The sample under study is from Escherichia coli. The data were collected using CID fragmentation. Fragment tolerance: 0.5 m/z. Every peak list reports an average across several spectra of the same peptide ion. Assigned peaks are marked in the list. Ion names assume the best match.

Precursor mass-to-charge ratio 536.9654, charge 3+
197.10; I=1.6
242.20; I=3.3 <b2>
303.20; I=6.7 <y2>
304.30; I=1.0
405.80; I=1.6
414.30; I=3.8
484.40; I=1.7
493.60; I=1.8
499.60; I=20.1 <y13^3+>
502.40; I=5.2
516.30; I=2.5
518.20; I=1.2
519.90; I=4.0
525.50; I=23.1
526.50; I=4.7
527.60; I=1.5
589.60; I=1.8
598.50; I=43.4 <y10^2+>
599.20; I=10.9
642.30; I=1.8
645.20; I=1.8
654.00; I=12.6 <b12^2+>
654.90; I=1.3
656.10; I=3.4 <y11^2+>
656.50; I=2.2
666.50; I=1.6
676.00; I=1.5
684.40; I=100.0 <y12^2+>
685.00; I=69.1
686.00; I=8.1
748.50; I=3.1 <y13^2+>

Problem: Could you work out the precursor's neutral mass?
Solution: (m/z − 1.00728) × 3 = 1607.874 Da.

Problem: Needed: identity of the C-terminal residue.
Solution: Arginine [R].

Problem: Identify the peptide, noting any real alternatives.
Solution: {"LKGDSRPVNPLEQR": "99%"}

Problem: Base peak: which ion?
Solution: The m/z 684.40 peak is y12^2+, meaning the last 12 residues (GDSRPVNPLEQR), charge 2+.

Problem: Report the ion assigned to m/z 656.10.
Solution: m/z 656.10 is identified as y11^2+, representing the last 11 residues (DSRPVNPLEQR), charge 2+.

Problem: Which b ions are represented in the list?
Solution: b2 and b12.